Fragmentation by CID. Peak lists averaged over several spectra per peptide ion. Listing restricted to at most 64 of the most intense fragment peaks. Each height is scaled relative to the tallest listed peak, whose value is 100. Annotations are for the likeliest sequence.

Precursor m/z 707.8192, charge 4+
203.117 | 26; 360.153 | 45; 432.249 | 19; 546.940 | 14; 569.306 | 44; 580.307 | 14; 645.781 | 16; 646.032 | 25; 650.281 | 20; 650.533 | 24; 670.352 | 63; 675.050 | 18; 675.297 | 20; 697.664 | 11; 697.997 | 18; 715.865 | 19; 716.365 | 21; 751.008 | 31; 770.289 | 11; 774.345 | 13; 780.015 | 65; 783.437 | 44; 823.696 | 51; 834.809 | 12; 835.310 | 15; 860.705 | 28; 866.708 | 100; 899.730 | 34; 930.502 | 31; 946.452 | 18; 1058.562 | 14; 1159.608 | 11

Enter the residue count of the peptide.
The peptide has 25 residues.

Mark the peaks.
a2 at 203.12, b3 at 360.15, y4 at 432.25, y15^3 at 546.94, y5 at 569.31, y10^2 at 580.31, y23^4 at 650.28, y23^4 M+1 at 650.53, y6 at 670.35, y24^4 at 675.05, y24^4 M+1 at 675.30, y19^3 at 697.66, y19^3 M+1 at 698.00, y13^2 at 715.87, y13^2 M+1 at 716.37, y20^3 at 751.01, y21^3 at 780.02, y7 at 783.44, y22^3 at 823.70, b15^2 at 835.31, y23^3 at 866.71, y24^3 at 899.73, y8 at 930.50, y9 at 1058.56, y10 at 1159.61

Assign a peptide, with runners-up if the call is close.
MVEMSC(cam)AEHDAHAAETQFLTHTVGR (0.99)